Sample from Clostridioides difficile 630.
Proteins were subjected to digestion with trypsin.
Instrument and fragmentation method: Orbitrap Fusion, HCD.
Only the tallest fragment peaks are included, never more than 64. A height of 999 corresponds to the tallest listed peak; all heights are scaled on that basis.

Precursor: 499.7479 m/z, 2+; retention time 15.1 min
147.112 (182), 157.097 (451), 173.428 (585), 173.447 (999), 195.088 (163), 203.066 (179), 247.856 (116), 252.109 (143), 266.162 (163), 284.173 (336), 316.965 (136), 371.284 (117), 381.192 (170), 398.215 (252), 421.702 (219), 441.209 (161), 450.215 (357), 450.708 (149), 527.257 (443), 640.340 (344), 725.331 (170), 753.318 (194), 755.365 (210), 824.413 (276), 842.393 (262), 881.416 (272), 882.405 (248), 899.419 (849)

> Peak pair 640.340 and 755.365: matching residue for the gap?
For a gap of 115.025, the match is aspartate (D), with residue mass 115.027.

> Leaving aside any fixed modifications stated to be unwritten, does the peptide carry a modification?
None.

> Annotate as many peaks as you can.
ion	m/z
y1 +K	147.112
y2 +H	284.173
y3 +N	398.215
y4 +E	527.257
y5 +I	640.340
y6 +D	755.365
y7 +S	842.393
y7(2+)	421.702
y8 +G	899.419
y8(2+)	450.215
b2 +VG	157.097
y2-18	266.162
y3-17	381.192
y8-18	881.416
y8-17	882.405
y8-18(2+)	441.209
internal-SD	203.066
internal-NH	252.109

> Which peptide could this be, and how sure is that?
VGSDIENHK (very high)

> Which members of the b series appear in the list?
b2.

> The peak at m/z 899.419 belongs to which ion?
m/z 899.419 represents y8, namely the last 8 residues (GSDIENHK), charge 1+.

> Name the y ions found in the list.
y1, y2, y3, y4, y5, y6, y7 and y8.